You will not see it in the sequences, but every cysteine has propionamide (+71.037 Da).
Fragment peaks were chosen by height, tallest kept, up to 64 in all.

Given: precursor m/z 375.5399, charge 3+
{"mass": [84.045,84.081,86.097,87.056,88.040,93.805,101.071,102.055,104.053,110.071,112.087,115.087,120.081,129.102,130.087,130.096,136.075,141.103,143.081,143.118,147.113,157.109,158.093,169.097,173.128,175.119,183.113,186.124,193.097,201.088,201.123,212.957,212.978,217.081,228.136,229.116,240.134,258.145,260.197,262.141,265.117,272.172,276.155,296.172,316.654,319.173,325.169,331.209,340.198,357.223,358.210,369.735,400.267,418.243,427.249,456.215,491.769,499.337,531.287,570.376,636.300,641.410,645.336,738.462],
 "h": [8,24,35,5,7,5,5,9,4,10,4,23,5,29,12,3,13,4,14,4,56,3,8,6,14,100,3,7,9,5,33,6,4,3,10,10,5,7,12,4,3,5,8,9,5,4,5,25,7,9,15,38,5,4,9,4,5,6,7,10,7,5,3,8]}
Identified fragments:
mz,ion
175.119,y1
369.735,y7(2+)
84.081,imm K-17
115.087,a2
143.081,b2
570.376,y5
102.055,imm E
427.249,y8(2+)
84.045,imm E-18
158.093,y1-17
738.462,y7
88.040,imm D
499.337,y4
272.172,y2
491.769,y9(2+)
400.267,y3
641.410,y6
240.134,int. PAA
418.243,y8-18(2+)
112.087,imm R-17
157.109,y1-18
Peptide candidates: {"AAEDPAAVKPR": 0.99}
Chemical formula: C48H81N15O16 | Calculated mass: 1123.5986 Da | Mass error: -0.6 ppm | From protein: Alpha-L-iduronidase (IDUA, A0AAA9TNQ4) | Protein positions: 505-515 | Taxon: Bos taurus | Precursor neutral mass: 1123.598 Da

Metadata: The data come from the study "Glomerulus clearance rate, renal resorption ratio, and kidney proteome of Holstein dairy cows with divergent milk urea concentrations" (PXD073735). Organism of origin: Bos taurus. Sample conditions: strain: German Holstein; material: kidney cortex and medulla; medium: total mixed ration, 15% crude protein. Proteins were proteolysed with trypsin. Acquired on Q Exactive HF.